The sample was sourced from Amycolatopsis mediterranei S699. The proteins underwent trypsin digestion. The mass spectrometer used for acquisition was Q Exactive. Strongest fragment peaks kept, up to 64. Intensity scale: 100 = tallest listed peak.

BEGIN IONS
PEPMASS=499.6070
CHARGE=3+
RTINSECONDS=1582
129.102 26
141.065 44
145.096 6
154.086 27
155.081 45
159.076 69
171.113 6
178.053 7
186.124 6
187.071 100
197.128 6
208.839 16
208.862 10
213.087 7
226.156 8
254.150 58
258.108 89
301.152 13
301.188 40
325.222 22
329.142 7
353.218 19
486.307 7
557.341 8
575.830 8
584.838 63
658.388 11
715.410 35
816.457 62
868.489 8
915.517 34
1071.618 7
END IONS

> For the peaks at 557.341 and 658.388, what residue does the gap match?
The separation is 101.047, consistent with threonine (T) at residue mass 101.048.

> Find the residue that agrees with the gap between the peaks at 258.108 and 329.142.
Difference 71.034, in line with alanine (A) (residue mass 71.037).

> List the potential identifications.
GEAAPGVVTGTAGKPGK
Probability correct: 0.99
Also possible: none close

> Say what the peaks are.
187.07 = b2 | 258.11 = b3 | 159.08 = a2 | 584.84 = y13^2+ | 816.46 = y9 | 254.15 = PGV internal | 155.08 = PG internal | 301.19 = y3 | 715.41 = y8 | 915.52 = y10 | 129.10 = y1-H2O | 353.22 = PGVV internal | 301.15 = a4 | 658.39 = y7 | 557.34 = y6 | 226.16 = KP internal | 575.83 = y13-H2O^2+ | 1071.62 = y12 | 329.14 = b4 | 486.31 = y5 | 186.12 = y2-H2O

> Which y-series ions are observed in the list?
y3, y5, y6, y7, y8, y9, y10, y12 and y13.

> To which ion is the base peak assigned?
The signal at m/z 187.071 corresponds to b2, namely the first 2 residues (GE), charge 1+.

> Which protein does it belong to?
6-deoxyerythronolide-B synthase (RAM_03165, A0A9R0NR65), residues 537 to 553.